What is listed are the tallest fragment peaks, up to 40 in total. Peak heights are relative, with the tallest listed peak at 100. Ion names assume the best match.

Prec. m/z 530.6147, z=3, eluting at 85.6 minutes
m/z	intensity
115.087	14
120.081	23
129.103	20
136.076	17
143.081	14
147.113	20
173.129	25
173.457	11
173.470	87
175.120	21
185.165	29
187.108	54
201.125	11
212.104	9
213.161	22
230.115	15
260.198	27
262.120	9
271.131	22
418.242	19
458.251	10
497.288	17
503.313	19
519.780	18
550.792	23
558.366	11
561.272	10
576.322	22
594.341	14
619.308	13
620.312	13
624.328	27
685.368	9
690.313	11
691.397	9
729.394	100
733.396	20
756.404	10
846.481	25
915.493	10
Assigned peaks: {"a2": 115.087, "Imm-F": 120.081, "b2": 143.081, "y1": 175.120, "b3-H2O": 212.104, "b3": 230.115, "int(FGG)": 262.120, "y4": 418.242, "y8 2+": 458.251, "y11 2+": 550.792, "y12 2+": 624.328, "y7": 729.394, "y8": 915.493}
Sequence: AASIFGGAK[Carboxymethyl]PVDTAAR
Match confidence: moderate

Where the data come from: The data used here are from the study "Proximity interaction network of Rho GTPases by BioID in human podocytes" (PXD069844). Material from Homo sapiens was analysed. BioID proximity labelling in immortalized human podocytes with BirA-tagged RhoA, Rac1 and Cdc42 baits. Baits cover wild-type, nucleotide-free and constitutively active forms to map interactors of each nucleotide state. Sample conditions: material: immortalized podocytes, streptavidin pulldown; treatment: BioID bait Rac1; genotype: wild type. The sample was digested using trypsin. The instrument in this experiment was Orbitrap Fusion.